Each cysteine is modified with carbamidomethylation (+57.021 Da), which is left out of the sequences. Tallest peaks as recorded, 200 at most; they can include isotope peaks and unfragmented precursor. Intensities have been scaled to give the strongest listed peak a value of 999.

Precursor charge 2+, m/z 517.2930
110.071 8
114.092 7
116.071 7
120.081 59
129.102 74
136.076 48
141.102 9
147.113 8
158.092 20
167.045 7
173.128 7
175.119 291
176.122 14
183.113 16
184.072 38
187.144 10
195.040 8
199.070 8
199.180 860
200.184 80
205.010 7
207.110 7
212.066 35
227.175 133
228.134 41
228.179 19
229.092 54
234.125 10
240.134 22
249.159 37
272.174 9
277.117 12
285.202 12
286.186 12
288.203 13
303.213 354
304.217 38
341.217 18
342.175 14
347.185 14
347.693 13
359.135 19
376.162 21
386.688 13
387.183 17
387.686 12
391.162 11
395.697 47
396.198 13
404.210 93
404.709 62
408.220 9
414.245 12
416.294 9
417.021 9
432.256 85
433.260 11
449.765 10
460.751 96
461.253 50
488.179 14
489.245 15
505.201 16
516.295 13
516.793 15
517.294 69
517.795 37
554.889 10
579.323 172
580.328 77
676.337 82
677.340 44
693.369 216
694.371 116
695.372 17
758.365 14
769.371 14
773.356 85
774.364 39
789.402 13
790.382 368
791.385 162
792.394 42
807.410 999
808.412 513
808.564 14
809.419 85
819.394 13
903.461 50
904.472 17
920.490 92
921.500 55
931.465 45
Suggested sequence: LINNFEKR (confident, 99%)
Mods: none; Matched intensity: 88%
Peaks accounted for:
| m/z | ion |
|---|---|
| 120.081 | imm. F |
| 158.092 | y1-NH3 |
| 175.119 | y1 |
| 176.122 | y1 isotope |
| 199.180 | a2 |
| 200.184 | a2 isotope |
| 227.175 | b2 |
| 228.134 | internal IN |
| 228.179 | b2 isotope |
| 229.092 | internal NN |
| 277.117 | internal FE |
| 285.202 | y2-H2O |
| 286.186 | y2-NH3 |
| 303.213 | y2 |
| 304.217 | y2 isotope |
| 341.217 | b3 |
| 342.175 | internal INN |
| 347.185 | y5++ |
| 376.162 | internal NNF |
| 391.162 | internal NFE |
| 395.697 | y6-NH3++ |
| 396.198 | y6-NH3++ isotope |
| 404.210 | y6++ |
| 404.709 | y6++ isotope |
| 414.245 | y3-H2O |
| 432.256 | y3 |
| 433.260 | y3 isotope |
| 460.751 | y7++ |
| 461.253 | y7++ isotope |
| 489.245 | internal INNF |
| 505.201 | internal NNFE |
| 517.294 | precursor++ |
| 517.795 | precursor++ isotope |
| 579.323 | y4 |
| 580.328 | y4 isotope |
| 676.337 | y5-NH3 |
| 677.340 | y5-NH3 isotope |
| 693.369 | y5 |
| 694.371 | y5 isotope |
| 695.372 | y5 2nd isotope |
| 789.402 | y6-H2O |
| 790.382 | y6-NH3 |
| 791.385 | y6-NH3 isotope |
| 792.394 | y6-NH3 2nd isotope |
| 807.410 | y6 |
| 808.412 | y6 isotope |
| 809.419 | y6 2nd isotope |
| 903.461 | y7-NH3 |
| 904.472 | y7-NH3 isotope |
| 920.490 | y7 |
| 921.500 | y7 isotope |

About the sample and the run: The sample is from Homo sapiens. MS/MS fragmentation: HCD.